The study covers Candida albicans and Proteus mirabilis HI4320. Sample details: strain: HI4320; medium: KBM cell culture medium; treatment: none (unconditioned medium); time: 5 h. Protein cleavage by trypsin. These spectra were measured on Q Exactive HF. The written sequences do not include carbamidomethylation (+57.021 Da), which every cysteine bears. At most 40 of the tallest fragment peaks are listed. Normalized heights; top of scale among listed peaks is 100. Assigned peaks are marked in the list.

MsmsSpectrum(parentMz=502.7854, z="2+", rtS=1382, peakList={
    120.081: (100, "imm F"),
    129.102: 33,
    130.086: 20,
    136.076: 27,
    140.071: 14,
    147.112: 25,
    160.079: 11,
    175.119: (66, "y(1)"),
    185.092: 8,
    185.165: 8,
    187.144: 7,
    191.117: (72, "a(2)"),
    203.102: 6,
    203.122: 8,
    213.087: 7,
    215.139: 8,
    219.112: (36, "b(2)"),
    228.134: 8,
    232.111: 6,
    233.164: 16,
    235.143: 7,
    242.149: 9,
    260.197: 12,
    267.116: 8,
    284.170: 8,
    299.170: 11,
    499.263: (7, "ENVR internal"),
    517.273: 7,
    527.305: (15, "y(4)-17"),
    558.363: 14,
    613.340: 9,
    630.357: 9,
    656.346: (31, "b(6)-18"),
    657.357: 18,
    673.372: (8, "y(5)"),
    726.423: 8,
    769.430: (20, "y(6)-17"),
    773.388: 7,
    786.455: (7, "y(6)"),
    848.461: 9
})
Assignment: AFIENVRR
Chance of being right: 85%
Mass error: -0.1 ppm
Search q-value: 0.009
From protein: 6-phosphogluconate dehydrogenase, decarboxylating (gnd, B4ESZ4)
Residues: 316-323
Neutral mass: 1003.556 Da